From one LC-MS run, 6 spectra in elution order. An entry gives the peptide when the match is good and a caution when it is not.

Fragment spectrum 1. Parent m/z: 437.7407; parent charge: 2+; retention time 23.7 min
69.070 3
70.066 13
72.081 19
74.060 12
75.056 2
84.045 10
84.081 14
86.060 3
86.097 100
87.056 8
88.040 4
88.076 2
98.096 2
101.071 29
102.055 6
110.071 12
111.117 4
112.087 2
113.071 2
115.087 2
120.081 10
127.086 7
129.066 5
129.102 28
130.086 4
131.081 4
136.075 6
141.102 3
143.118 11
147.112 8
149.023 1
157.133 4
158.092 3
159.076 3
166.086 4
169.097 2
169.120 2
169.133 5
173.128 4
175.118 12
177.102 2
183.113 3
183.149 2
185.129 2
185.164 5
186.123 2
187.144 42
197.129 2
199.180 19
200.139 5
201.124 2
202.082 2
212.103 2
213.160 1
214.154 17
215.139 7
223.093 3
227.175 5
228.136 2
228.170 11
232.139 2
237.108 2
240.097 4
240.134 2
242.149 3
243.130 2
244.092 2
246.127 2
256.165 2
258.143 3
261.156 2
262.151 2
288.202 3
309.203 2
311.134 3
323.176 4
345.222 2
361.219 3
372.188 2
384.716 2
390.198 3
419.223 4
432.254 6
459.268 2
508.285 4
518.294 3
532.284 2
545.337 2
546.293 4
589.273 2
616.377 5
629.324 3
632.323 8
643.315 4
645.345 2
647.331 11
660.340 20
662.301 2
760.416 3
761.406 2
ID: GGLTNERK
Est. probability: 0.85
Calculated monoisotopic mass: 873.4668 Da
Residues the ladder does not order: E6-R7
Ions assigned: 74.060 imm. T; 84.045 imm. E-H2O; 84.081 imm. K-NH3; 86.097 imm. L/I; 87.056 a2; 102.055 imm. E; 112.087 imm. R-NH3; 129.102 y1-H2O; 130.086 y1-NH3; 147.112 y1; 200.139 a3; 228.136 b3; 432.254 y3; 546.293 y4; 629.324 y5-H2O; 647.331 y5; 760.416 y6; 761.406 y6+i

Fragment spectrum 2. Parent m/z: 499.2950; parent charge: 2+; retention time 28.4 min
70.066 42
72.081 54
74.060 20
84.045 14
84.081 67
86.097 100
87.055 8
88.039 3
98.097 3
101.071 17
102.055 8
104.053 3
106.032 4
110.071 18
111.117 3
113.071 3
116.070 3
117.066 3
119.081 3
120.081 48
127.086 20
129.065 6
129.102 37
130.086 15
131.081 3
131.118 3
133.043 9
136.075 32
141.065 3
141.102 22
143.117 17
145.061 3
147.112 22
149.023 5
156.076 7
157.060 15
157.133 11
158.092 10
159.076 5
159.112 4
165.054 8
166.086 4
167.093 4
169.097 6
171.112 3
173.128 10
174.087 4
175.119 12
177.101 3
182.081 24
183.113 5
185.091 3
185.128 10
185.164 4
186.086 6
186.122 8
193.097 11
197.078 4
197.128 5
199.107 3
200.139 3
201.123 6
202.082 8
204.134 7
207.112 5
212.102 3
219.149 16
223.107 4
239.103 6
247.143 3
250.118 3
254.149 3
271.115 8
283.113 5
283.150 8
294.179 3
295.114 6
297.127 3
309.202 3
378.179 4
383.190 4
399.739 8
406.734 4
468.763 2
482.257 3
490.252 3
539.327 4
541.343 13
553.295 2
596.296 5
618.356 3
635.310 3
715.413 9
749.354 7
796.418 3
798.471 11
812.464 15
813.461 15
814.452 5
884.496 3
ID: [Carbamidomethyl]-KPPPNLFK
Est. probability: 0.65
Competing matches: K[Carbamidomethyl]PPPNLFK, 0.05
The doubt is over which residue is modified.
Ions assigned, taking the likeliest candidate: 70.066 imm. P; 84.081 imm. K-NH3; 86.097 imm. L/I; 87.055 imm. N; 120.081 imm. F; 129.102 y1-H2O; 130.086 y1-NH3; 147.112 y1; 186.122 b1; 294.179 y2; 406.734 y7^2; 618.356 y5; 715.413 y6; 812.464 y7; 813.461 y7+i; 814.452 y7+2i

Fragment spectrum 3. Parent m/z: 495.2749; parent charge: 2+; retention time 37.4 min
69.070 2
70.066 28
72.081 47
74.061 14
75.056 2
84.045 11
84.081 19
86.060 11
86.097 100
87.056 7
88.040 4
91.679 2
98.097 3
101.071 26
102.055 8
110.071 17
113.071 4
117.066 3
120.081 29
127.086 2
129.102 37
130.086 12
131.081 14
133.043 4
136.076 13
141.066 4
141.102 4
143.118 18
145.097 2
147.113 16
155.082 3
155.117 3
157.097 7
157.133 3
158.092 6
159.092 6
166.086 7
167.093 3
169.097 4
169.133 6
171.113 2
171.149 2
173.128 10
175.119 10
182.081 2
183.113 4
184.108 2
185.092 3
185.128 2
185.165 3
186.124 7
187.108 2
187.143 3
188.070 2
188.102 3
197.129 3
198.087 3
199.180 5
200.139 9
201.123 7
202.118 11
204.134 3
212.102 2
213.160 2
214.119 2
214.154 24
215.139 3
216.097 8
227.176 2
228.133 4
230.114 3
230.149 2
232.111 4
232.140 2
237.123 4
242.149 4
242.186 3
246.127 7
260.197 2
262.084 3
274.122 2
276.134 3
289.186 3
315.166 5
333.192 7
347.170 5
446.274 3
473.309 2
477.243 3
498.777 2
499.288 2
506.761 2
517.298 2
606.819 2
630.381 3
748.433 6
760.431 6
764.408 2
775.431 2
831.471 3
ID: [Carbamidomethyl]-TANSLLWK
Est. probability: 0.75
Ions assigned: 74.061 imm. T; 84.081 imm. K-NH3; 86.097 imm. L/I; 87.056 imm. N; 129.102 y1-H2O; 130.086 y1-NH3; 131.081 a1; 147.113 y1; 159.092 imm. W; 202.118 a2; 212.102 b2-H2O; 230.114 b2; 315.166 int NSL; 333.192 y2; 446.274 y3; 760.431 y6; 831.471 y7

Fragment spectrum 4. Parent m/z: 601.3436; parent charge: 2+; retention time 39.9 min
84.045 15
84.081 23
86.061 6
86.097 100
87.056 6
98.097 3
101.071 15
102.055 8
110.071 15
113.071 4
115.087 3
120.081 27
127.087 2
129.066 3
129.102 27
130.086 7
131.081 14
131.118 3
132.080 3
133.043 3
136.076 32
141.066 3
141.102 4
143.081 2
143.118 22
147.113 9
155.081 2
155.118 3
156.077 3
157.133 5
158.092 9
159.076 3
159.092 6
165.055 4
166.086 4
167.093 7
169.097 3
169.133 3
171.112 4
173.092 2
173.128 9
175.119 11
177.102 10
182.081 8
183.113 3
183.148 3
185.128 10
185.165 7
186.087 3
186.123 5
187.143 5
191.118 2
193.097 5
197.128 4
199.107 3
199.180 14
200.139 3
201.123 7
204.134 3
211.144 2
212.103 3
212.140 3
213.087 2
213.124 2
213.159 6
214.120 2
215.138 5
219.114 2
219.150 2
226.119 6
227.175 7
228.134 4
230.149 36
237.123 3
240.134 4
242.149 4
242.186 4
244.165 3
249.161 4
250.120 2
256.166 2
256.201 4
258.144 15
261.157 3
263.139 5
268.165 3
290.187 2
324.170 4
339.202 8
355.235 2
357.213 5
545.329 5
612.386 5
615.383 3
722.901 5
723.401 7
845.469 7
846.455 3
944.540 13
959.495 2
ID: [Carbamidomethyl]-TVVTEAGNLLK
Est. probability: 0.70
Ions assigned: 84.045 imm. E-H2O; 84.081 imm. K-NH3; 86.097 imm. L/I; 87.056 imm. N; 102.055 imm. E; 129.102 y1-H2O; 130.086 y1-NH3; 131.081 a1; 147.113 y1; 159.076 b1; 230.149 a2; 240.134 b2-H2O; 242.186 y2-H2O; 258.144 b2; 339.202 b3-H2O; 357.213 b3; 615.383 y6; 845.469 y8; 944.540 y9

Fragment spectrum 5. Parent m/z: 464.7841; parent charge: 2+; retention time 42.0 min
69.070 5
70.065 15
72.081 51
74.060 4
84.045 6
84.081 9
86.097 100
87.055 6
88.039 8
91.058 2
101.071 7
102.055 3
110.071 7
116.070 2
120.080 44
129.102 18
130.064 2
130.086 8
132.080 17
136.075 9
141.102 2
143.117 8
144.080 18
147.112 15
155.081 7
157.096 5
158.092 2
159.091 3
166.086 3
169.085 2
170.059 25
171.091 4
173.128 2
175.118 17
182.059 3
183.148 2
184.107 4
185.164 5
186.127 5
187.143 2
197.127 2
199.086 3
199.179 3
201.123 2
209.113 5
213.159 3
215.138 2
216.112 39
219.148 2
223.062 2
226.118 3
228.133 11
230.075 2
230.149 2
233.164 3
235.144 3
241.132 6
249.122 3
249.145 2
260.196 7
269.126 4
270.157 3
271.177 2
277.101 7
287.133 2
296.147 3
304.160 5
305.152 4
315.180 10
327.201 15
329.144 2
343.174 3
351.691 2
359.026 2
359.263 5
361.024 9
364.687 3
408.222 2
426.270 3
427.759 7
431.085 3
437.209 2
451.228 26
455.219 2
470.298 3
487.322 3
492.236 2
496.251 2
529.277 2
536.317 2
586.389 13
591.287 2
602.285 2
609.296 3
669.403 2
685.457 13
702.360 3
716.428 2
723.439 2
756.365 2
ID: [Carbamidomethyl]-WVVQVLK
Est. probability: 0.75
Ions assigned: 72.081 imm. V; 84.045 imm. Q-NH3; 84.081 imm. K-NH3; 86.097 imm. L/I; 101.071 imm. Q; 129.102 y1-H2O; 130.086 y1-NH3; 147.112 y1; 159.091 imm. W; 216.112 a1; 260.196 y2; 315.180 a2; 327.201 int VVQ; 343.174 b2; 359.263 y3; 426.270 int VVQV; 470.298 y4-NH3; 487.322 y4; 586.389 y5; 685.457 y6

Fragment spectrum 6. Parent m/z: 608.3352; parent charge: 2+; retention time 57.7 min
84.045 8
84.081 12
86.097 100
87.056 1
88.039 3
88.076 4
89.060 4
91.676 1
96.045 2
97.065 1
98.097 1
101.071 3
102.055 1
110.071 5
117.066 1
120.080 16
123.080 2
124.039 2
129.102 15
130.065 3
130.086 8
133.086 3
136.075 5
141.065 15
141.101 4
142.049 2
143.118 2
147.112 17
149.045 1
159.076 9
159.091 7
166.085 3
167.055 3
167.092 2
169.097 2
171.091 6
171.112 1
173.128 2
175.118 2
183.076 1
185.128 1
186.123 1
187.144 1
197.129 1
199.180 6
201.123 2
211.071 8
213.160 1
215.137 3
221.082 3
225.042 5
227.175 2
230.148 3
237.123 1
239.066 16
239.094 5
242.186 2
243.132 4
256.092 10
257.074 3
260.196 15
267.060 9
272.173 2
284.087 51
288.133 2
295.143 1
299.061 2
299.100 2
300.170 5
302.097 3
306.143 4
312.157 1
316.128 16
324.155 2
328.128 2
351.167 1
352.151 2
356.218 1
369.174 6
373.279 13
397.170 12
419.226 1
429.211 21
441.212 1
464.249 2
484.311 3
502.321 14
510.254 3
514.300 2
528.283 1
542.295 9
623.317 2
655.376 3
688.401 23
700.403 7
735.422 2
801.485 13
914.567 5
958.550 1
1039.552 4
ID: [Carbamidomethyl]-EDLIWEILK
Est. probability: 0.50
Competing matches: ED[Carbamidomethyl]LIWEILK, 0.15; E[Carbamidomethyl]DLIWEILK, 0.10
The doubt is over which residue is modified.
Ions assigned, taking the likeliest candidate: 84.045 imm. E-H2O; 84.081 imm. K-NH3; 86.097 imm. L/I; 88.039 imm. D; 102.055 imm. E; 129.102 y1-H2O; 130.086 y1-NH3; 147.112 y1; 159.076 a1; 159.091 imm. W; 199.180 int LI-CO; 215.137 int EI-CO; 227.175 int LI; 242.186 y2-H2O; 243.132 int EI; 260.196 y2; 272.173 int IW-CO; 284.087 b2-H2O; 288.133 int WE-CO; 300.170 int IW; 302.097 b2; 316.128 int WE; 356.218 int EIL; 373.279 y3; 397.170 b3-H2O; 429.211 int IWE; 484.311 y4-H2O; 502.321 y4; 510.254 b4-H2O; 528.283 int DLIW; 542.295 int LIWE; 688.401 y5; 801.485 y6; 914.567 y7

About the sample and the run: Runs compare knockout and wild-type samples across two acquisition batches. The later batch pairs liver and lung samples from individual knockout and wild-type animals; the earlier batch splits samples into H and L groups. Recorded for this sample: material: lung. The digest was prepared with trypsin. Acquired with HCD fragmentation.